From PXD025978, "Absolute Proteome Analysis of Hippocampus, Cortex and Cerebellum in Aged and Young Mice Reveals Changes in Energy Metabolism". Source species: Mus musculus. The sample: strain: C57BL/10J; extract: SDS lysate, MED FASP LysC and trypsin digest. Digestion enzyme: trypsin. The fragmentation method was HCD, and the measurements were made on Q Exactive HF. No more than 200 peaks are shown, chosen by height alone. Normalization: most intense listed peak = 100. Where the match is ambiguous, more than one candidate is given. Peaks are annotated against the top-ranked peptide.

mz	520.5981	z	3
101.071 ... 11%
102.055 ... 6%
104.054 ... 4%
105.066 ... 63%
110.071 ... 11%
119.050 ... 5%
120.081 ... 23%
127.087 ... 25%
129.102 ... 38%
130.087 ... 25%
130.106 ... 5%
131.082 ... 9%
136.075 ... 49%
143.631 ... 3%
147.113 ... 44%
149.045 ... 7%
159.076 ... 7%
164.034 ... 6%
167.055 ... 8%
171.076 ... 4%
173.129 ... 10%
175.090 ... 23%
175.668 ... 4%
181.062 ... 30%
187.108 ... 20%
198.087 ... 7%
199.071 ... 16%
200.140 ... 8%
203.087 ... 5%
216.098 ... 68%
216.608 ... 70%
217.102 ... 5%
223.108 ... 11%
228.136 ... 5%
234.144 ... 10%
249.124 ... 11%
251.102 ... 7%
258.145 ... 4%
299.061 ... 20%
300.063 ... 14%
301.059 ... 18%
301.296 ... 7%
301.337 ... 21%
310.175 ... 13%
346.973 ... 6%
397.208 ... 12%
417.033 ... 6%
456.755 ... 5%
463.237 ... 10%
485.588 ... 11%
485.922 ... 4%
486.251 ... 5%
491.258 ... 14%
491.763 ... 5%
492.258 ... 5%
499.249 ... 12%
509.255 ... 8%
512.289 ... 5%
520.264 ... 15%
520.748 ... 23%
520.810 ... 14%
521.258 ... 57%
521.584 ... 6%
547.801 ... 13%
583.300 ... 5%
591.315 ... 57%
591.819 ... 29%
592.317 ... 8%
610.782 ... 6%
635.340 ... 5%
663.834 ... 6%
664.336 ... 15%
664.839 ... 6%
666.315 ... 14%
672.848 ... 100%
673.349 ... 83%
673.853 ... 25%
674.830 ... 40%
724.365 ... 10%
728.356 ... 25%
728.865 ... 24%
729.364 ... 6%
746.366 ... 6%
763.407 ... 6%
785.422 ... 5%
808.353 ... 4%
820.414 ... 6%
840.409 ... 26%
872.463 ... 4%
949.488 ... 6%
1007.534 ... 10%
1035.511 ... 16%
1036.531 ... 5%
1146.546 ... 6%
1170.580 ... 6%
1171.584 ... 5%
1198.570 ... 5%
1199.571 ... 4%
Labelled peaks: 101.071 -> Imm-Q; 129.102 -> y_1-H2O; 130.087 -> y_1-NH3; 130.106 -> y_1-H2O 13C; 136.075 -> Imm-Y; 147.113 -> y_1; 198.087 -> b_2-H2O; 199.071 -> b_2-NH3; 216.098 -> b_2; 217.102 -> b_2 13C; 223.108 -> internal YS-CO; 251.102 -> internal YS; 310.175 -> y_2; 397.208 -> y_3; 491.258 -> y_8²⁺; 491.763 -> y_8²⁺ 13C; 509.255 -> b_9-H2O²⁺; 547.801 -> y_9²⁺; 591.315 -> y_10²⁺; 591.819 -> y_10²⁺ 13C; 592.317 -> y_10²⁺ 13C2; 664.336 -> y_11-NH3²⁺; 664.839 -> y_11-NH3²⁺ 13C; 672.848 -> y_11²⁺; 673.349 -> y_11²⁺ 13C; 673.853 -> y_11²⁺ 13C2; 724.365 -> y_6; 1035.511 -> b_9; 1146.546 -> b_10-NH3
Peptide matches:
1) SQYSLTRAQQSYK: 99%
Mods: none; Chemical formula: C67H106N20O23; Matched intensity: 45%; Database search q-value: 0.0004; Source protein: Ubiquitin-conjugating enzyme E2 Q1 (Ube2q1, Q7TSS2); Precursor neutral mass: 1558.772 Da; Residues whose order the peaks leave open: S1-Q2, T6-R7, A8-Q9